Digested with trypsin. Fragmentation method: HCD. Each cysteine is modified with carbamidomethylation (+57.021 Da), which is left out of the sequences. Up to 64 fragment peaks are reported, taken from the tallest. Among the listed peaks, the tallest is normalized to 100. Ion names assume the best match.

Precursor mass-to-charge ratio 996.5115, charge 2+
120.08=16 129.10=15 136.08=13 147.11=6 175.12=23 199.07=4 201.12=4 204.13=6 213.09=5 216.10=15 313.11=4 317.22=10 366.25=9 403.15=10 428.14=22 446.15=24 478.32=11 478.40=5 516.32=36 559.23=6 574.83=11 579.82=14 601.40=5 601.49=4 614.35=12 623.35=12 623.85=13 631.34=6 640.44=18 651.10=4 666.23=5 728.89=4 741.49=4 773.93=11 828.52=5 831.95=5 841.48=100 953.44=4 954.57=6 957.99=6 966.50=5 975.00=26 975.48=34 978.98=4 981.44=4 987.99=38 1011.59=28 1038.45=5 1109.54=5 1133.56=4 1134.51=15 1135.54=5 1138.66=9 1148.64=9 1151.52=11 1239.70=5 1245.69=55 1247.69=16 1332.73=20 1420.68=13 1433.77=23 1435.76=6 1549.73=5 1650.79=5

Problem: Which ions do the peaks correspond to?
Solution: 175.12 [y1]; 313.11 [b3-H2O]; 428.14 [b4-H2O]; 446.15 [b4]; 516.32 [y4]; 559.23 [b5]; 574.83 [y10++]; 614.35 [y11-H2O++]; 623.35 [y11++]; 623.85 [y11++ iso1]; 631.34 [y5]; 773.93 [y14++]; 841.48 [y7]; 953.44 [a9]; 954.57 [y8]; 981.44 [b9]; 987.99 [precursor-NH3++]; 1011.59 [y9]; 1038.45 [b10]; 1148.64 [y10]; 1151.52 [b11]; 1245.69 [y11]; 1332.73 [y12]; 1433.77 [y13]

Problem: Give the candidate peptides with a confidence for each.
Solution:
#1 (carb)-GTEDITSPHGIPLDLLDR (confidence 0.99)

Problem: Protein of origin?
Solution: RuvB-like 1 (RUVBL1, Q9Y265), residues 340 to 357.

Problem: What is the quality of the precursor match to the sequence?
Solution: The calculated m/z comes out at 996.5053, for an error of +6.3 ppm.

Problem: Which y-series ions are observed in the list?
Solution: y1, y4, y5, y7, y8, y9, y10, y11, y12, y13 and y14.